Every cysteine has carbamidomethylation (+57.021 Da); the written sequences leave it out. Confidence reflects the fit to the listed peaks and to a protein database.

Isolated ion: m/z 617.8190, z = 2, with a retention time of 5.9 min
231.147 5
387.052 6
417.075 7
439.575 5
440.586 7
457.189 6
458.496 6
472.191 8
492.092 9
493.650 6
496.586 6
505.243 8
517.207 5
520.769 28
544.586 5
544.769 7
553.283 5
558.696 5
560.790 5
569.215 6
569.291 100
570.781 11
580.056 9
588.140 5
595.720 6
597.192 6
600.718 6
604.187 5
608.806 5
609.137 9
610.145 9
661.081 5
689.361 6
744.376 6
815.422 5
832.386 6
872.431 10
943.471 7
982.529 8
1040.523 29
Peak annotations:
744.376,y6
815.422,y7 +A
872.431,y8 +G
943.471,y9 +A
1040.523,y10 +P
520.769,y10^2
569.291,y11^2 +P
544.769,b11^2
560.790,y11-NH3^2
608.806,precursor-H2O^2
Top hit: PPPAGAKPQEDK
How sure: firm, 99%
PTMs: none
Chemical formula: C54H87N15O18
Monoisotopic mass: 1233.6354 Da
Precursor error: -9.6 ppm
Explained intensity: 50%
Bond coverage: 7 of 11
Measured neutral mass: 1233.623 Da
Order not fixed by the main ion series: K7-D11

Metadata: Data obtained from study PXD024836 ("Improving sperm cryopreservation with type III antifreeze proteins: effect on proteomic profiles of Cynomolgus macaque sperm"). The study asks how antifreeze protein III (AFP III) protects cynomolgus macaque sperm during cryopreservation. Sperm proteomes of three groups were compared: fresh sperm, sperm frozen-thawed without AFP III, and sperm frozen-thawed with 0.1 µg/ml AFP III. The sample: organism: Macaca fascicularis; material: sperm. The digesting enzyme was trypsin. Acquired on timsTOF Pro.